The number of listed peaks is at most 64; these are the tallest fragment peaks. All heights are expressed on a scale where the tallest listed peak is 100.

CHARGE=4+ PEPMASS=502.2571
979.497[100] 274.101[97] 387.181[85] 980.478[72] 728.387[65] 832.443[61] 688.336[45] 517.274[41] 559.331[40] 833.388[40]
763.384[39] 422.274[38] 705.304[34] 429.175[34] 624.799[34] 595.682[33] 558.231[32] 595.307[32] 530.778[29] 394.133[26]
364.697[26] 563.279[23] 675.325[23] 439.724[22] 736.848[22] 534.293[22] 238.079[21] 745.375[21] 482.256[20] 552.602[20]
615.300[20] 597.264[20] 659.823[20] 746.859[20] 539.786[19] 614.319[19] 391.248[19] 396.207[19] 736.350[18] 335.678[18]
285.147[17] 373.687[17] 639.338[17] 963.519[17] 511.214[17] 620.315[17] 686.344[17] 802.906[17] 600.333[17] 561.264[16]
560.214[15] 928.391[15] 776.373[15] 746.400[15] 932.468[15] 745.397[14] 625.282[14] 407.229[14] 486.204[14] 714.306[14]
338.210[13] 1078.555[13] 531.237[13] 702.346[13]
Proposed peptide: SGELINGQEVFSADHFKK 0.99
Chemical formula: C89H136N24O29
Monoisotopic mass: 2004.9905 Da
Error: +4.4 ppm
Matched intensity: 41%
Protein match: Peptidase M1 membrane alanine aminopeptidase domain-containing protein (SAMN05444388_104142, A0A1M5MDU4)
Taxon: Flavobacterium johnsoniae
Neutral mass: 2004.999 Da
Peak annotations: {"y8+": 979.497, "b3+": 274.101, "b4+": 387.181, "y6-NH3+": 728.387, "y7+": 832.443, "y12-NH3++": 688.336, "y4+": 559.331, "y3+": 422.274, "y10-H2O++": 595.307, "y9-H2O++": 530.778, "y6-NH3++": 364.697, "b5-H2O+": 482.256, "y11-NH3++": 659.823, "y9++": 539.786, "b6+": 614.319, "y6+": 745.397, "y9+": 1078.555}

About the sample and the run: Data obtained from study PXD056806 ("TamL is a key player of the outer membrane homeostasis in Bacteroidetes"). This sample is of Flavobacterium johnsoniae origin. Sample details: medium: CYE medium. Protein cleavage by trypsin. Note that the instrument was timsTOF Pro.